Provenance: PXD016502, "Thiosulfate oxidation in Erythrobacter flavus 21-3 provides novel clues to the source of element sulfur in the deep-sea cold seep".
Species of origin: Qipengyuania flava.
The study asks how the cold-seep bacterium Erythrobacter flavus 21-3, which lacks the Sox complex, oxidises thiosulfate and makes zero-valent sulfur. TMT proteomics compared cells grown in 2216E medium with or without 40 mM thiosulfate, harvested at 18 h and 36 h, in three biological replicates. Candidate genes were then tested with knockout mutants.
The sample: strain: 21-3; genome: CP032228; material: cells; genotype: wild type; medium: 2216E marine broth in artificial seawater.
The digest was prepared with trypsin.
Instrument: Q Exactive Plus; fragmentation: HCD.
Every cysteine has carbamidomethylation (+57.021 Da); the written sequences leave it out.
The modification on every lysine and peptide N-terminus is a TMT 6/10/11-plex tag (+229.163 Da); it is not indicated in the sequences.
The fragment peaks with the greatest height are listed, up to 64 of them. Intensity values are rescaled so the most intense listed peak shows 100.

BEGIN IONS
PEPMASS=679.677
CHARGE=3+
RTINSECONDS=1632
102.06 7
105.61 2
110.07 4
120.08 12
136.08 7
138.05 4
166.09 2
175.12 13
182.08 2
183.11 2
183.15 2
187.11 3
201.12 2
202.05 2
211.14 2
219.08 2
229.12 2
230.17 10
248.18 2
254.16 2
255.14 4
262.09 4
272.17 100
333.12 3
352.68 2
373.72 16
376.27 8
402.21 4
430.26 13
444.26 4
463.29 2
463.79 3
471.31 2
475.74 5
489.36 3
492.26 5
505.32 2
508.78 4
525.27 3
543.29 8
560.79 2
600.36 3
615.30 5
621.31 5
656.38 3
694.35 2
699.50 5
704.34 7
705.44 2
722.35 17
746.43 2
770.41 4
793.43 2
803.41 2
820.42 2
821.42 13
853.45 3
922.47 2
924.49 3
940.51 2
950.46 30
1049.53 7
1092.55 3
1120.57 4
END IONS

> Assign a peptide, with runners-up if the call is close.
FDETVEVAM[Oxidation]NLGVDPR [99%]

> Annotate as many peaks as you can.
175.12 is y1; 272.17 is y2; 543.29 is y5; 656.38 is y6; 770.41 is y7; 492.26 is b2; 621.31 is b3; 722.35 is b4; 821.42 is b5; 950.46 is b6; 1049.53 is b7; 1120.57 is b8; 254.16 is y2-18; 255.14 is y2-17; 525.27 is y5-18; 853.45 is y8-64; 924.49 is y9-64; 704.34 is b4-18; 803.41 is b5-18; 793.43 is a5; 922.47 is a6; 183.11 is internal TV-18; 201.12 is internal TV; 219.08 is internal AM[Oxidation]; 229.12 is internal VE; 262.09 is internal M[Oxidation]N; 333.12 is internal AM[Oxidation]N; 102.06 is Imm-E; 120.08 is Imm-F; 230.17 is tag ion

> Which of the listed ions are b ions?
b2, b3, b4, b5, b6, b7 and b8.